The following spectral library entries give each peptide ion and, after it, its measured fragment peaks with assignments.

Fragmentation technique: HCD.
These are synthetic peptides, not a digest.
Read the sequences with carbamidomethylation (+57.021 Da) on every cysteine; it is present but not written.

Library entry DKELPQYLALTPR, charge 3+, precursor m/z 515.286
136.076 23 immonium Y
157.133 2 internal-LA-CO
185.128 4 internal-LA
219.113 2
226.118 5 b2-H2O
243.655 3 y4++
244.129 2 b2
249.159 2 internal-YL-CO
270.168 3 y5-H2O++
272.172 7 y2
277.154 3 internal-YL
279.174 3 y5++
295.164 2
296.168 2
300.671 4
332.196 1
333.200 3
334.202 4
335.716 11 y6++
342.190 3
356.187 14 b6++
371.229 2 internal-KEL
373.219 24 y3
389.179 1 internal-PQY
415.206 2
417.247 5 y7++
423.721 9
429.207 2 b7-NH3++
437.718 37 b7++
473.236 3
480.263 9
485.258 2 b8-H2O++
485.752 3 b8-NH3++
486.240 6
486.312 42
494.260 31 b8++
502.268 2 internal-LPQY
503.264 1
505.773 10
506.789 2
508.593 1
508.925 2
509.285 7 p-H2O+++
521.274 3
529.788 30
539.332 3 y5-H2O
557.340 100 y5
573.303 3 internal-PQYLA
583.308 3 b5
586.323 4 b10++
600.335 2
636.848 2 b11++
637.340 1
662.342 2
670.424 28 y6
694.347 2
711.366 32 b6
761.347 1
787.396 2
833.487 13 y7
857.401 2 b7-NH3
874.429 40 b7
987.512 6 b8
1058.549 5 b9
Certainty: secure, 98%

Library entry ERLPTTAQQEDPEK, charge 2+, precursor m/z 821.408
129.102 11 y1-H2O
130.086 8 y1-NH3
147.113 17 y1
199.108 6 internal-PT
216.097 7
227.103 16 internal-PE
245.113 3
257.124 3 internal-QQ
258.145 7 y2-H2O
269.123 5 b2-NH3
276.155 8 y2
286.150 9 b2
307.143 3
315.173 2
337.188 4
355.199 4 y3-H2O
371.240 3 a3
373.208 93 y3
379.160 3
382.210 2 b3-NH3
385.208 3 b7++
399.235 6 b3
449.247 2 b8++
458.250 2
488.233 11 y4
597.333 4 b5
617.273 4 y5
680.365 2 b6-H2O
698.382 5 b6
741.432 3
745.335 3 y6
756.887 10 y13++
759.273 2
769.416 9 b7
781.380 2
803.363 4
803.892 2
812.406 23 p-H2O++
841.114 2
871.375 3
879.453 2 b8-H2O
897.485 9 b8
944.436 2 y8
984.470 3
997.533 3
1025.532 8 b9
1045.477 3 y9
1089.521 2
1126.583 6 a10
1140.568 3
1146.508 3 y10
1151.471 4
1154.584 17 b10
1197.611 5
1198.598 2
1225.581 3 y11-H2O
1243.567 10 y11
1244.592 5
1251.603 7 b11-H2O
1252.586 7 b11-NH3
1269.608 100 b11
1356.673 3 y12
1468.725 2
1495.699 10 b13
Certainty: secure, 99%

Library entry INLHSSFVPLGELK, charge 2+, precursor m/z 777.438
110.071 35 immonium H
129.102 14 y1-H2O
130.086 8 y1-NH3
147.113 19 y1
175.118 4
178.134 4
183.150 4 internal-PL-CO
200.139 5 a2
211.108 4 b2-NH3
211.144 5 internal-PL
223.156 7 internal-LH-CO
225.099 10 internal-HS
228.134 43 b2
251.150 13 internal-LH
260.197 29 y2
268.166 10 internal-PLG
272.172 9
288.134 5
300.155 4 internal-LGE
320.171 5
341.218 7 b3
365.187 4
369.214 4
371.230 5 y3-H2O
389.238 4 y3
397.208 23 internal-PLGE
433.255 7
446.261 20 y4
450.283 23 a4
478.277 18 b4
510.293 9 internal-PLGEL
558.268 9
559.344 7 y5
565.310 12 b5
598.327 19 y11-H2O++
607.333 39 y11++
634.322 9
638.389 7 y6-H2O
652.346 5 b6
654.872 6 y12-H2O++
656.398 100 y6
663.876 9 y12++
712.388 4 y13-NH3++
720.899 8 y13++
726.381 6
755.466 11 y7
768.433 12 p-H2O++
771.419 4 a7
781.398 10 b7-H2O
785.396 6
799.409 14 b7
802.406 5
870.485 4 a8
880.462 7 b8-H2O
893.445 4
898.479 31 b8
902.532 9 y8
980.482 9
989.566 23 y9
1076.599 53 y10
1144.562 6
1213.657 16 y11
1267.610 8
1294.687 7 b12
Certainty: secure, 99%

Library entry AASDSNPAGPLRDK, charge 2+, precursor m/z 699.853
115.087 14 a2
129.103 4 y1-H2O
141.066 3 internal-AS-H2O
141.102 3 internal-PA-CO
143.082 20 b2
147.112 3 y1
157.061 3
159.076 3 internal-AS
169.097 5 internal-PA
175.071 3 internal-SD-CO
185.092 4
195.076 6
202.082 4 internal-SN
203.066 12 internal-SD
212.103 5 b3-H2O
226.118 3 internal-PAG
230.113 6 b3
256.092 5 internal-ASD-H2O
272.088 5 internal-SDS-H2O
274.102 4 internal-ASD
290.099 7 internal-SDS
299.135 4 internal-SNP
317.110 3 internal-DSN
327.130 5 b4-H2O
343.125 3
345.141 6 b4
386.128 4
396.152 2
397.137 3
404.138 3
414.166 4 b5-H2O
418.242 5 y3
427.248 15 y8++
432.172 4 b5
466.158 2
475.176 3
483.182 3
500.283 2
501.197 4
511.182 3
528.205 2 b6-H2O
557.303 5
592.359 3 internal-PAGPLR
610.360 3 y5-H2O
611.348 2 y5-NH3
628.378 15 y5
628.816 3 y12++
629.395 3
668.374 6 y6-NH3
685.399 31 y6
707.379 5
725.394 18
756.435 15 y7
835.473 5 y8-H2O
836.467 11 y8-NH3
853.489 100 y8
950.516 5 y9-NH3
967.532 13 y9
1037.542 4 y10-NH3
1054.561 15 y10
1152.576 2 y11-NH3
1169.594 6 y11
1239.599 3 y12-NH3
1256.629 8 y12
Certainty: secure, 99%